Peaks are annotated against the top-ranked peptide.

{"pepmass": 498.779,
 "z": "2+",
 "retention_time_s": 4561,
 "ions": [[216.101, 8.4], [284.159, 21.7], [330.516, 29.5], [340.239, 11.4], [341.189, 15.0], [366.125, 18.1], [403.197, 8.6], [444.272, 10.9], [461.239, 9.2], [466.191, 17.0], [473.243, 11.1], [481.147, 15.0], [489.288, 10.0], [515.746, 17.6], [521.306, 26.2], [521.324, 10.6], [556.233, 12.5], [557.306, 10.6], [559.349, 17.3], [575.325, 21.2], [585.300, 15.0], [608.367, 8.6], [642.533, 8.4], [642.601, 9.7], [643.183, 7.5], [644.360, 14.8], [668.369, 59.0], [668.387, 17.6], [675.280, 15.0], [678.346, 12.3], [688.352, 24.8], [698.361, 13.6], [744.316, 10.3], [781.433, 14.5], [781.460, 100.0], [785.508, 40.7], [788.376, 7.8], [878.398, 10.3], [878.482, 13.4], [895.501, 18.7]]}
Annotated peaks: {"y4": 521.306, "y5 +F": 668.369, "y6 +L": 781.460, "y7 +N": 895.501, "b2 +TN": 216.101, "y7-NH3": 878.482}
Peptide: TNLFNLFK 0.99
Formula: C48H73N11O12
Cleavages seen: 4 of 7
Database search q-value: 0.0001
Residues whose order the peaks leave open: N5-K8

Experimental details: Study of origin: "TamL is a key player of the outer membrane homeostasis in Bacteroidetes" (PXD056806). The sample material stems from Flavobacterium johnsoniae. The sample: medium: CYE medium. Proteolysis was carried out with trypsin. Note that the instrument was timsTOF Pro.